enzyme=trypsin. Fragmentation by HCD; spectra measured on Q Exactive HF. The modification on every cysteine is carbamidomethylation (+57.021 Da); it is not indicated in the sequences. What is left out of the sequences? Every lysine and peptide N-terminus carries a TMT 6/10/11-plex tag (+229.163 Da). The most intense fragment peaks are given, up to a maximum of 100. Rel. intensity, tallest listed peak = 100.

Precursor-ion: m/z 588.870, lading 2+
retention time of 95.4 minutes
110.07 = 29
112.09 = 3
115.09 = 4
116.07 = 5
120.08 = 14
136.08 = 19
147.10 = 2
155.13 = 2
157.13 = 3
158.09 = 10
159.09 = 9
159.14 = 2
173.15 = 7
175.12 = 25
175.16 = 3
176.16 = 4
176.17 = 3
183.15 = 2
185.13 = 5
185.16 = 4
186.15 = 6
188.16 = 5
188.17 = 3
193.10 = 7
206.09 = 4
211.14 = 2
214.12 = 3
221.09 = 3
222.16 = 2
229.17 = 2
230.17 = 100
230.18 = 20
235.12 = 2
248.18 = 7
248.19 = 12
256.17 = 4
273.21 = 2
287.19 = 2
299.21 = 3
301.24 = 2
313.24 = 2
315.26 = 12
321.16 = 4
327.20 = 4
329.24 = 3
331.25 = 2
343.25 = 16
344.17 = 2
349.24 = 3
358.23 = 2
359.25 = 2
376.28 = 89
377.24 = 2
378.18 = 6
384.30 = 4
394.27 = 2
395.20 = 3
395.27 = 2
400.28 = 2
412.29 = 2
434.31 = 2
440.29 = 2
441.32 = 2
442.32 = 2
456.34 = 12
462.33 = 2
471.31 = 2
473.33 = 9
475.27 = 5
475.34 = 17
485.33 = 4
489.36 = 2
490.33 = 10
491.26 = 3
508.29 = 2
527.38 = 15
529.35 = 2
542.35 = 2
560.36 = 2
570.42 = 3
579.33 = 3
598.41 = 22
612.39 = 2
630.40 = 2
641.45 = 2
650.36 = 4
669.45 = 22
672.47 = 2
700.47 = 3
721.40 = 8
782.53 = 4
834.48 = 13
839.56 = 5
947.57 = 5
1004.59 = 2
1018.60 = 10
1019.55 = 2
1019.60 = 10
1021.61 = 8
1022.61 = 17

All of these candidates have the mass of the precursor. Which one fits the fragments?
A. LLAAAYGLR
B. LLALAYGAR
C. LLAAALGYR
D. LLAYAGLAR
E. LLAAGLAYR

Answer: C, LLAAALGYR. Matching b and y ions: 11 for A, 7 for B, 14 for C, 7 for D and 10 for E.

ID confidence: 0.99
Assignments:
immonium R-NH3 112.09
immonium Y 136.08
y1-NH3 158.09
y1 175.12
internal-AAA 214.12
tag ion 230.17
internal-LAA 256.17
a1 315.26
y2-NH3 321.16
internal-LAAA 327.20
b1 343.25
y3-NH3 378.18
y3 395.20
b2 456.34
y4-NH3 491.26
y4 508.29
b3 527.38
a4 570.42
y5 579.33
b4 598.41
a5 641.45
y6 650.36
b5 669.45
y7 721.40
b6 782.53
y8 834.48
b7 839.56